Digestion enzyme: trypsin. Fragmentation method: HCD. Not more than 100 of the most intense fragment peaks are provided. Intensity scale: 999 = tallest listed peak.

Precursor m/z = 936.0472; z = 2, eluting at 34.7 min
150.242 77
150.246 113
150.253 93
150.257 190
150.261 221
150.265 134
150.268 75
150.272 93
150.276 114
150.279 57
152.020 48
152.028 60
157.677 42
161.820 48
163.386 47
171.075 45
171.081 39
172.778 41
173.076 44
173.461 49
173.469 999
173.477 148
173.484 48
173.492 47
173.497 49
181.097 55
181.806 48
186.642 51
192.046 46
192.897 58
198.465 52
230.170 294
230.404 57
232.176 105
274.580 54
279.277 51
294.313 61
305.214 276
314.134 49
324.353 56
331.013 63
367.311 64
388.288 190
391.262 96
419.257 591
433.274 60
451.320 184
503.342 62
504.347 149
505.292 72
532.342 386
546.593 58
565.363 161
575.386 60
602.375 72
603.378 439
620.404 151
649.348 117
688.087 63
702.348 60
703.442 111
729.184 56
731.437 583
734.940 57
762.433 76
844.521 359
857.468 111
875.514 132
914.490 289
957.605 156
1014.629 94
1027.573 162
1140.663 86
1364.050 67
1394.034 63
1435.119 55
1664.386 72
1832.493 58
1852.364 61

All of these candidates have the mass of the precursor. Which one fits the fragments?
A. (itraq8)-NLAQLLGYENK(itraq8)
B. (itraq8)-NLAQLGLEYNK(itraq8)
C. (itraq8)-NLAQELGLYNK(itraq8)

Option A. A count of matched b and y ions gives 13 for A, 11 for B and 7 for C.

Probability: 99%
Fragment assignments:
mz,ion
305.214,whole tag
391.262,a1
419.257,b1
451.320,y1
504.347,a2
532.342,b2
565.363,y2
575.386,a3
603.378,b3
703.442,a4
731.437,b4
844.521,b5
857.468,y4
914.490,y5
957.605,b6
1014.629,b7
1027.573,y6
1140.663,y7